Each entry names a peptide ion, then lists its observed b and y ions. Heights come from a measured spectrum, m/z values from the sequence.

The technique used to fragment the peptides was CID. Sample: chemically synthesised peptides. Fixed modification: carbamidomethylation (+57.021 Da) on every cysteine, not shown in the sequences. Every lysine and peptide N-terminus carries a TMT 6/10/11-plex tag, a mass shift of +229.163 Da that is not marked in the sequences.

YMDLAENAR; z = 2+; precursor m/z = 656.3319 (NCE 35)
* 246.156 2 "y2"
* 360.199 15 "y3"
* 393.234 12 "b1"
* 394.698 3 "y7²⁺"
* 489.242 3 "y4"
* 524.274 8 "b2"
* 560.279 5 "y5"
* 639.301 100 "b3"
* 673.363 84 "y6"
* 752.385 16 "b4"
* 788.390 9 "y7"
* 823.422 20 "b5"
* 919.430 17 "y8"
* 952.465 27 "b6"
* 1066.508 8 "b7"
* 1137.545 8 "b8"

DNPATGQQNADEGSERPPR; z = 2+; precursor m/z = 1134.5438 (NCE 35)
* 369.224 2 "y3"
* 525.326 5 "y4"
* 556.293 1 "b3"
* 728.378 2 "b5"
* 770.859 2 "y14²⁺"
* 785.399 1 "b6"
* 798.422 4 "y7"
* 856.901 2 "y16²⁺"
* 905.427 5 "y17²⁺"
* 927.464 33 "y8"
* 950.435 2 "b16²⁺"
* 962.449 100 "y18²⁺"
* 1041.516 2 "b8"
* 1113.528 3 "y10"
* 1227.571 2 "y11"
* 1341.623 34 "b11"
* 1470.666 6 "b12"
* 1614.719 2 "b14"
* 1743.762 3 "b15"

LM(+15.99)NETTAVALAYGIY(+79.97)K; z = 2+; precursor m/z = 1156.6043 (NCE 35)
* 343.254 7 "b1"
* 376.276 15 "y1"
* 490.290 6 "b2"
* 604.333 6 "b3"
* 619.305 38 "y2"
* 732.389 11 "y3"
* 733.375 21 "b4"
* 789.411 100 "y4"
* 834.423 13 "b5"
* 854.942 9 "y13²⁺"
* 911.963 2 "y14²⁺"
* 935.471 15 "b6"
* 952.474 95 "y5"
* 985.481 3 "y15²⁺"
* 1006.508 38 "b7"
* 1023.511 99 "y6"
* 1105.576 82 "b8"
* 1136.595 42 "y7"
* 1176.613 45 "b9"
* 1207.633 98 "y8"
* 1289.697 61 "b10"
* 1306.701 35 "y9"
* 1360.734 54 "b11"
* 1377.738 24 "y10"
* 1478.786 17 "y11"
* 1523.798 34 "b12"
* 1579.833 19 "y12"
* 1580.819 20 "b13"
* 1693.903 17 "b14"
* 1708.876 3 "y13"
* 1822.919 7 "y14"
* 1936.933 7 "b15"
* 1969.954 3 "y15"

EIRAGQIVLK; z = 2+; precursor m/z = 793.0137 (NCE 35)
* 359.213 5 "b1"
* 376.276 17 "y1"
* 472.297 3 "b2"
* 489.360 13 "y2"
* 499.303 2 "b7²⁺"
* 548.837 5 "b8²⁺"
* 557.369 2 "y8²⁺"
* 588.428 7 "y3"
* 605.379 6 "b9²⁺"
* 613.911 100 "y9²⁺"
* 628.398 5 "b3"
* 699.435 1 "b4"
* 701.512 4 "y4"
* 756.457 5 "b5"
* 884.515 2 "b6"
* 886.592 5 "y6"
* 957.629 10 "y7"
* 997.599 3 "b7"
* 1096.668 7 "b8"
* 1113.731 1 "y8"
* 1209.752 12 "b9"
* 1226.815 3 "y9"